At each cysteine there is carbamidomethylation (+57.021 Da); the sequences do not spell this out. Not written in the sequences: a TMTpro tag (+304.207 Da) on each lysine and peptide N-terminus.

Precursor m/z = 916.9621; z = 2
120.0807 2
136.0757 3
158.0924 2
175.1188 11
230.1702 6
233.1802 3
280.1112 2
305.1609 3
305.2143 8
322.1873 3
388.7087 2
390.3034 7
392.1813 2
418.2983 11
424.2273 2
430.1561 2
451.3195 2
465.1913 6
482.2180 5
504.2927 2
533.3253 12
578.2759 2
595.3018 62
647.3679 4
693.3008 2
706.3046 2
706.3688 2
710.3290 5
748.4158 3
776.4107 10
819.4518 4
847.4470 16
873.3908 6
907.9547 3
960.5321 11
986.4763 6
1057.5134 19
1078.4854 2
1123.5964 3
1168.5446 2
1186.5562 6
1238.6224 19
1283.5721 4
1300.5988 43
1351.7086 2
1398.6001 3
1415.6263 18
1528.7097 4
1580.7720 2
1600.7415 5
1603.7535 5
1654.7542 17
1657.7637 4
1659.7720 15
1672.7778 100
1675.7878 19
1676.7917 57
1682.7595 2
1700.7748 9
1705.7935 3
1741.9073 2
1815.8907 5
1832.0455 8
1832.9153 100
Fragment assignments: 1832.92 (precursor), 595.30 (y4), 1300.60 (y10), 1238.62 (b8), 1057.51 (y8), 1415.63 (y11), 847.45 (b5), 533.33 (b2), 418.30 (b1), 960.53 (b6), 175.12 (y1), 776.41 (b4), 305.21 (tag ion), 390.30 (a1), 465.19 (y3-NH3), 873.39 (y6), 986.48 (y7), 1186.56 (y9), 710.33 (y5), 482.22 (y3), 1283.57 (y10-NH3), 647.37 (b3), 819.45 (a5), 748.42 (a4), 305.16 (y2-NH3), 322.19 (y2), 907.95 (precursor-H2O²⁺), 1398.60 (y11-NH3), 136.08 (immonium Y), 1123.60 (b7), 693.30 (y5-NH3), 158.09 (y1-NH3), 392.18 (internal LYD), 120.08 (immonium F), 578.28 (y4-NH3), 1351.71 (b9), 430.16 (internal DNEA), 1168.54 (y9-H2O)
Peptide matches: {"IDNEALYDICFR": "firm"}
Modifications: only the fixed ones; Chemical formula: C75[13C]7H126N18[15N]2O25S; Calculated monoisotopic mass: 1831.9099 Da; Precursor mass error: -0.2 ppm; Precursor neutral mass: 1831.910 Da; Peptide ends: one end was not made by the enzyme; Stretches of unproven order: none

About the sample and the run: The biological material was derived from Rattus norvegicus. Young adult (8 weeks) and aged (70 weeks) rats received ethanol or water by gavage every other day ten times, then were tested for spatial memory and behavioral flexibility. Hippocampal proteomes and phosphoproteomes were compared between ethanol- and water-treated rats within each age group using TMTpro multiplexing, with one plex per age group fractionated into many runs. Sample conditions: material: hippocampus; time: young adult (8 weeks old at start); tmt mix: ethanol gavage and water gavage rats; fraction: 21. Proteins were cut into peptides with trypsin. Spectra were acquired on Q Exactive HF.